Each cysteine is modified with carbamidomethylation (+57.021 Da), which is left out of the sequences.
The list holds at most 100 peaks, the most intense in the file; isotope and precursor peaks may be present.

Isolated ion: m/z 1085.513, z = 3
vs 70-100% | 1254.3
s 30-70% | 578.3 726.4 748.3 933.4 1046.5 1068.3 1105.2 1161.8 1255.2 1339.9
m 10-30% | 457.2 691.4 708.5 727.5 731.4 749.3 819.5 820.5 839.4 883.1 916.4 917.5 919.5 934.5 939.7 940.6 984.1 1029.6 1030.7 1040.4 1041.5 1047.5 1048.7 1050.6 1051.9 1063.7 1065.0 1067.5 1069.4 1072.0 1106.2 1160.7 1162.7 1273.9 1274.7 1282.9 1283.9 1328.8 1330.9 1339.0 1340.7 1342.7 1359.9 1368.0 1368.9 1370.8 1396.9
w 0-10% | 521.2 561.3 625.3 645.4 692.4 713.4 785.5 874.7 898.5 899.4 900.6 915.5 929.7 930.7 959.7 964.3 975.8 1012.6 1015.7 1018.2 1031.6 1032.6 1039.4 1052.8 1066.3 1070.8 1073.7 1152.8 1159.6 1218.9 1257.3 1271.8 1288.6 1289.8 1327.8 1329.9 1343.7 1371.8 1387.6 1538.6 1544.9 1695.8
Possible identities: {"AAGEQPATPQVTAEDASASLAELLNAGLGGSDNE": "fairly confident, 90%"}
Explained intensity: 48%
Backbone bonds with an ion: 14 of 33
Peaks accounted for: y5 at 521.2 | y6 at 578.3 | y7 at 691.4 | y8 at 748.3 | y9 at 819.5 | y10 at 933.4 | y11 at 1046.5 | y12 at 1159.6 | y13 at 1288.6 | b5 at 457.2 | b7 at 625.3 | b8 at 726.4 | b11 at 1050.6 | b18 at 1695.8 | b21(2+) at 984.1 | b22(2+) at 1048.7 | b23(2+) at 1105.2 | b24(2+) at 1161.8 | b25(2+) at 1218.9 | b26(2+) at 1254.3 | b27(2+) at 1282.9 | b29(2+) at 1368.0 | y8-NH3 at 731.4 | y10-NH3 at 916.4 | y13-NH3 at 1271.8 | y14-NH3 at 1342.7 | b19-H2O(2+) at 883.1 | b24-H2O(2+) at 1152.8 | b8 M+1 at 727.5 | y8 M+1 at 749.3 | y9 M+1 at 820.5 | y10-NH3 M+1 at 917.5 | y11 M+1 at 1047.5 | y13 M+1 at 1289.8 | y14-NH3 M+1 at 1343.7

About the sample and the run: The proteins underwent trypsin digestion. The peptides were measured on LTQ Orbitrap Velos. Expect fragment mass errors of up to 0.5 m/z.